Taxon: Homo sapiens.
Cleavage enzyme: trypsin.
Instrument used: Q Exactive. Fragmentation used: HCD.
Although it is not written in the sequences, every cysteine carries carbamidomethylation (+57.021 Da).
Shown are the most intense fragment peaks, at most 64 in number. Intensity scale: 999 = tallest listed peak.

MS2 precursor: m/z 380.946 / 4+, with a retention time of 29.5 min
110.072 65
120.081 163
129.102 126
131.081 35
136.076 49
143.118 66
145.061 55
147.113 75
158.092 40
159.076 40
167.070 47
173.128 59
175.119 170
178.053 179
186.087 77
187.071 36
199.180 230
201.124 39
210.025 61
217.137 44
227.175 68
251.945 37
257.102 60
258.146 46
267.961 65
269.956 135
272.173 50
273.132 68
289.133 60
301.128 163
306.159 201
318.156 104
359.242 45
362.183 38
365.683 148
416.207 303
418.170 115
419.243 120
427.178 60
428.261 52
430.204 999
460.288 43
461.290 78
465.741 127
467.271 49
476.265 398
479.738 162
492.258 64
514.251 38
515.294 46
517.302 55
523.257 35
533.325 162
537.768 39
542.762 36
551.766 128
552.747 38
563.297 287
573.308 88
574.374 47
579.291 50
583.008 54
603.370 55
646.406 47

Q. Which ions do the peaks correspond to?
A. y(1)+ 175.12, y(2)+ 306.16, y(3)+ 419.24, y(4)+ 476.27, y(5)+ 563.30, b(7)++ 365.68, b(8)++ 430.20, b(9)++ 479.74, b(10)++ 523.26, b(11)++ 551.77, y(1)-NH3+ 158.09, y(2)-NH3+ 289.13, y(8)-NH3++ 416.21, b(10)-H2O++ 514.25, b(11)-H2O++ 542.76, int. SG 145.06, int. GE-CO 159.08, int. GE 187.07, int. SGL 258.15

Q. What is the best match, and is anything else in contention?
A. RSRSGEGEVSGLMR (high, 99%)

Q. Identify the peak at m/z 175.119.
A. The peak at m/z 175.119 belongs to y(1)+, i.e. the last residue (R), charge 1+.

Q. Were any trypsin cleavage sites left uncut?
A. 2, C-terminal to R1 and R3.